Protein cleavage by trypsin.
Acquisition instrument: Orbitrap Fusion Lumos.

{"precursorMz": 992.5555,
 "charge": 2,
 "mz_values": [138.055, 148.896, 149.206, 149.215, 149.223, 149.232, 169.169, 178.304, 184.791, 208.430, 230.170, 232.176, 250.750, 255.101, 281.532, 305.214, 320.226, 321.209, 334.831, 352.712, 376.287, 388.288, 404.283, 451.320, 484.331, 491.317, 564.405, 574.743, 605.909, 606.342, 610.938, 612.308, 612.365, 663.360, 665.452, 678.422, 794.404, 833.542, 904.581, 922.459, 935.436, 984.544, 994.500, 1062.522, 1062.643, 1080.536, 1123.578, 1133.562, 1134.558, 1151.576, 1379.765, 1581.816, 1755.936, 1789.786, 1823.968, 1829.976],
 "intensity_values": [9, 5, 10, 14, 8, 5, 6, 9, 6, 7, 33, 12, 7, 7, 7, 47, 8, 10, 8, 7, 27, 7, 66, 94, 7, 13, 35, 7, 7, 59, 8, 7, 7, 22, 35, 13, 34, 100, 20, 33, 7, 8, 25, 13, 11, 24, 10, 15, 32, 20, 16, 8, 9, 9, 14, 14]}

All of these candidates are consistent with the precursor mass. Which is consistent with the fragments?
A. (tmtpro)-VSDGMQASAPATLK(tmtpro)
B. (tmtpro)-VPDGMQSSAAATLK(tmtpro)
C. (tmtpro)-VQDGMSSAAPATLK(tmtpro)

A, (tmtpro)-VSDGMQASAPATLK(tmtpro). Per candidate, the matched b and y ions number 14 for A, 4 for B and 10 for C.

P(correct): 0.99
Peak annotations: tag ion = 305.21 | a1 = 376.29 | b1 = 404.28 | y1 = 451.32 | b2 = 491.32 | y2 = 564.41 | b3 = 606.34 | b4 = 663.36 | y3 = 665.45 | b5 = 794.40 | y5 = 833.54 | y6 = 904.58 | b6 = 922.46 | b8-H2O = 1062.52 | y8 = 1062.64 | b8 = 1080.54 | a9 = 1123.58 | b9-H2O = 1133.56 | b9 = 1151.58